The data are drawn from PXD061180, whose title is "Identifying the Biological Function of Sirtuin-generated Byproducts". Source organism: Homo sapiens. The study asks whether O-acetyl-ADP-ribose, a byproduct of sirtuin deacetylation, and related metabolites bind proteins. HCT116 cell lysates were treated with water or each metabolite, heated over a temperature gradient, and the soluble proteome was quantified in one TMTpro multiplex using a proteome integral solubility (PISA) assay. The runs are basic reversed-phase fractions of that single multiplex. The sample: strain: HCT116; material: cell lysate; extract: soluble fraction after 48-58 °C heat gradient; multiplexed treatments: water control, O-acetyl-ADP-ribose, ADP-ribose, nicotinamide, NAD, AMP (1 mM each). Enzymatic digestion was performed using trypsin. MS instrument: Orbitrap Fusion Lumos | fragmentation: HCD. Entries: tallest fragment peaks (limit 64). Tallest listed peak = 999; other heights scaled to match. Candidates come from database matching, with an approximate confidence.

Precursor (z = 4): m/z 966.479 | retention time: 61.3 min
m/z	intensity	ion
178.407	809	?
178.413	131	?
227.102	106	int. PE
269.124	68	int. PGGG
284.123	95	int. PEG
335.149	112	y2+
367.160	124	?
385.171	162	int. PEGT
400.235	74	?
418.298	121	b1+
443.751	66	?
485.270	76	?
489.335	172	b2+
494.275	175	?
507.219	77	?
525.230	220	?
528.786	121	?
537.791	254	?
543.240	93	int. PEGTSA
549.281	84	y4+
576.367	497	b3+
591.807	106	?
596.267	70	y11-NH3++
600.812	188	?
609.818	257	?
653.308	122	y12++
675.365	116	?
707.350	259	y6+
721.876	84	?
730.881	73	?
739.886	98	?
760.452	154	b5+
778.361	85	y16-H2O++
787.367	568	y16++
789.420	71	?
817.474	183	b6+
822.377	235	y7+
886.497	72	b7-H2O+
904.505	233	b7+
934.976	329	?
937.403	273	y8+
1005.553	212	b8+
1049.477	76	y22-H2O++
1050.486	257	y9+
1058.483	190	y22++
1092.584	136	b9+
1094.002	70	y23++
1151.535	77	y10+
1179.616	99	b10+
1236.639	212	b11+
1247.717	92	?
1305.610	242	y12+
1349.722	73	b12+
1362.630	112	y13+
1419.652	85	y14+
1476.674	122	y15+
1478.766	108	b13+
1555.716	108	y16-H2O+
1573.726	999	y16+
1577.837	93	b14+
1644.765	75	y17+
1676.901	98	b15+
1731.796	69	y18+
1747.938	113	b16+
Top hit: [TMTpro]-LASPSGSTSSGLEVVAPEGTSAPGGGPGTLDDSATIC[Carbamidomethyl]R
Confidence: 99%
Also possible: none found
Calculated mass: 3861.8863 Da
Share of listed intensity explained: 68%
Cleavages seen: 29 of 37
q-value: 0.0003
Measured neutral mass: 3861.887 Da
Stretches of unproven order: P4-S5, P17-T20, P27-G28, S33-A34, T35-I36, C37-R38